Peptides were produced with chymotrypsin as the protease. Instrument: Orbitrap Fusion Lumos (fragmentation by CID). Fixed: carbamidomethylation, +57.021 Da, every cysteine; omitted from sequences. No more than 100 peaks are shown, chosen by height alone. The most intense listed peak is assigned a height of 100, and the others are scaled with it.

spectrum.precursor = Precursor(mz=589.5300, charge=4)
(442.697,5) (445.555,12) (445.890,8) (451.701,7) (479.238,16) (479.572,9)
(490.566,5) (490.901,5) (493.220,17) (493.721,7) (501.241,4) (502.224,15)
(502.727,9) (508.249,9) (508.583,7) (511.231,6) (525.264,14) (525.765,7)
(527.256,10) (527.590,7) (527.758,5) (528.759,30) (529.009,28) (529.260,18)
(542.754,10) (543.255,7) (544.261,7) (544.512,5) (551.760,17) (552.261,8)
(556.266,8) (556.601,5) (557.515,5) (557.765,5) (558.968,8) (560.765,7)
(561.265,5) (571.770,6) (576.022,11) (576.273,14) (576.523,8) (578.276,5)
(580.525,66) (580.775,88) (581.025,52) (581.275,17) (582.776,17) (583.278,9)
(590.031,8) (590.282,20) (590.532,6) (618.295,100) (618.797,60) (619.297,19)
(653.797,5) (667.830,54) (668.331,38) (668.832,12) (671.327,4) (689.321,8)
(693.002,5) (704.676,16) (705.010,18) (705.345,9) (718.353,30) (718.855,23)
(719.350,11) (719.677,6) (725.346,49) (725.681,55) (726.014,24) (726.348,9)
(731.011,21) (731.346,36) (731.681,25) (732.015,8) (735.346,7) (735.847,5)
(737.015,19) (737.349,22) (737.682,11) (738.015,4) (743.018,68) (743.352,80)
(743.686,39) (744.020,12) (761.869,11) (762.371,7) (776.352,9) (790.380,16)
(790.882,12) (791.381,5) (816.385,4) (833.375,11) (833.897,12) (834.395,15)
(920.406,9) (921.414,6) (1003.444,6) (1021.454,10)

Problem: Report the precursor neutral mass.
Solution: It is 2354.091 Da, since (m/z − 1.00728) × 4 gives that value.

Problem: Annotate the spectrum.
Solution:
y8++ 525.264
y9++ 582.776
y10++ 618.295
y11++ 667.830
y11+++ 445.555
y12++ 718.353
y12+++ 479.238
y13++ 761.869
y13+++ 508.249
y14++ 790.380
y14+++ 527.256
y15++ 833.897
y15+++ 556.266
y19+++ 704.676
y19++++ 528.759
y20+++ 743.018
y20++++ 557.515
b5+ 501.241
b7+ 689.321
b8+ 776.352
b9+ 833.375
b10+ 920.406
b11+ 1021.454
b11++ 511.231
b12++ 560.765
b14++ 653.797
b21+++ 725.346
b10-H2O++ 451.701
b11-H2O+ 1003.444
b11-H2O++ 502.224
b12-H2O++ 551.760
y11+++ M+1 445.890
y12+++ M+1 479.572
b11-H2O++ M+1 502.727
y13+++ M+1 508.583
y8++ M+1 525.765
y14+++ M+1 527.590
y19++++ M+1 529.009
y19++++ M+2 529.260
b12-H2O++ M+1 552.261
y15+++ M+1 556.601
y20++++ M+1 557.765
b12++ M+1 561.265
y9++ M+1 583.278
y10++ M+1 618.797
y10++ M+2 619.297
y11++ M+1 668.331
y11++ M+2 668.832
y19+++ M+1 705.010
y19+++ M+2 705.345
y12++ M+1 718.855
y12++ M+2 719.350
b21+++ M+1 725.681
b21+++ M+2 726.014
b21+++ M+3 726.348
y20+++ M+1 743.352
y20+++ M+2 743.686
y20+++ M+3 744.020
y13++ M+1 762.371
y14++ M+1 790.882
y14++ M+2 791.381
y15++ M+1 834.395
b10+ M+1 921.414

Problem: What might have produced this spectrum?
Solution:
* GADTRSTSGSTVADKNCSKIHY: near certain